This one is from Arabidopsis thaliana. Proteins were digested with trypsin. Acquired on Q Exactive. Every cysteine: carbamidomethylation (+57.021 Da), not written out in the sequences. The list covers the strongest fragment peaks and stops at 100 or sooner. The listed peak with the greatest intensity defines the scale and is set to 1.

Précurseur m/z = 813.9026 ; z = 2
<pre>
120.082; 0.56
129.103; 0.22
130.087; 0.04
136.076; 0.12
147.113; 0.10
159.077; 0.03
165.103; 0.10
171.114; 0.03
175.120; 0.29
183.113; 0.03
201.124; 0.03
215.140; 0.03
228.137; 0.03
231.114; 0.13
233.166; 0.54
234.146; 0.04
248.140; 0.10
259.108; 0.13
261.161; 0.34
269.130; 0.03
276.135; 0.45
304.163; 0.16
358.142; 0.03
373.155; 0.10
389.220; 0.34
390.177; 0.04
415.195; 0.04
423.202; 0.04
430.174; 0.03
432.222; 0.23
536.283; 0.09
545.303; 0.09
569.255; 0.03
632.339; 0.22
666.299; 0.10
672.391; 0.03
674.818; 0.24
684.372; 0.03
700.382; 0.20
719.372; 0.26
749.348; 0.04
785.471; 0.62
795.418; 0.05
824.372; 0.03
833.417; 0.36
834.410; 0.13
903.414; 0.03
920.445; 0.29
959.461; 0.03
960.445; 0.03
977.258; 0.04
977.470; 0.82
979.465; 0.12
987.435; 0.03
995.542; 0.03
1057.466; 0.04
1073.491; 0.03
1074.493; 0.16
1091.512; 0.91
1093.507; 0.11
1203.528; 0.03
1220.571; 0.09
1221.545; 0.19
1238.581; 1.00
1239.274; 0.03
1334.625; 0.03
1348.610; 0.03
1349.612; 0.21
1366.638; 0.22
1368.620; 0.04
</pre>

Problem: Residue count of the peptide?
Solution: Length: 14 residues.

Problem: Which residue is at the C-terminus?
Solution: R = arginine.

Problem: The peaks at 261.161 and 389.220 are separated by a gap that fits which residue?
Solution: Between the peaks lies a gap of 128.059, matching glutamine (Q), for which the residue mass is 128.059.

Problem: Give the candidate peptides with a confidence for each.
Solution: IFQFNGSNSSIQER (0.99)

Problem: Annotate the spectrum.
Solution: y1+ = 175.120 | y2+ = 304.163 | y3+ = 432.222 | y4+ = 545.303 | y5+ = 632.339 | y6+ = 719.372 | y7+ = 833.417 | y8+ = 920.445 | y9+ = 977.470 | y10+ = 1091.512 | y11+ = 1238.581 | y12+ = 1366.638 | b2+ = 261.161 | b3+ = 389.220 | y3-NH3+ = 415.195 | y8-NH3+ = 903.414 | y9-H2O+ = 959.461 | y9-NH3+ = 960.445 | y10-NH3+ = 1074.493 | y11-H2O+ = 1220.571 | y11-NH3+ = 1221.545 | y12-NH3+ = 1349.612 | y12-H2O++ = 674.818 | a2+ = 233.166 | internal SI-H2O = 183.113 | internal SI = 201.124 | internal FQ-CO = 248.140 | internal FQ = 276.135 | internal QFN = 390.177 | internal FQF = 423.202 | imm(F) = 120.082

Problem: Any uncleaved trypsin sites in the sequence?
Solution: Zero missed sites.

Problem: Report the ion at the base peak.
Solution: At m/z 1238.581 the ion is y11+, which denotes the last 11 residues (FNGSNSSIQER), charge 1+.

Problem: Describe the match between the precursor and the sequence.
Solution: By calculation the m/z is 813.8972, which means an error of +6.7 ppm.